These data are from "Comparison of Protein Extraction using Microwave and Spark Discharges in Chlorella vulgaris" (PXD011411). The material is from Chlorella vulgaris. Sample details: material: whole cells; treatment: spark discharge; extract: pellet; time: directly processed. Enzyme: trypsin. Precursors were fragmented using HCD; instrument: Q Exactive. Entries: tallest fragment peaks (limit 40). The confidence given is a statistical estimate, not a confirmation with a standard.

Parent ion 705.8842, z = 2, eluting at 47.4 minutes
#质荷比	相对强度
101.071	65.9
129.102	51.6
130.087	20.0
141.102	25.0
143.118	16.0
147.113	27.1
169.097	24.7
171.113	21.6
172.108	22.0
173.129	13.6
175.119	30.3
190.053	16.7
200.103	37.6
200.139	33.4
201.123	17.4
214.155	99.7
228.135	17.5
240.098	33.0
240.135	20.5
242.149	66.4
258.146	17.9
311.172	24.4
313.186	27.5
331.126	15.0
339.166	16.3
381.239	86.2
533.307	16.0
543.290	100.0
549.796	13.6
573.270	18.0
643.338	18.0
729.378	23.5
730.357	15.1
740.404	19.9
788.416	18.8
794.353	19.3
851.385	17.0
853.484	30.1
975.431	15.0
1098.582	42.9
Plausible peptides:
1) [Carbamidomethyl]-AIAPAAASSPVEAAK [40%]
Fragment matches:
a1 101.071
y1-H2O 129.102
y1-NH3 130.087
y1 147.113
y2-H2O 200.139
y2-NH3 201.123
a2 214.155
int. APA 240.135
b2 242.149
int. APAA 311.172
b3 313.186
y12++ 549.796
y8 788.416
y12 1098.582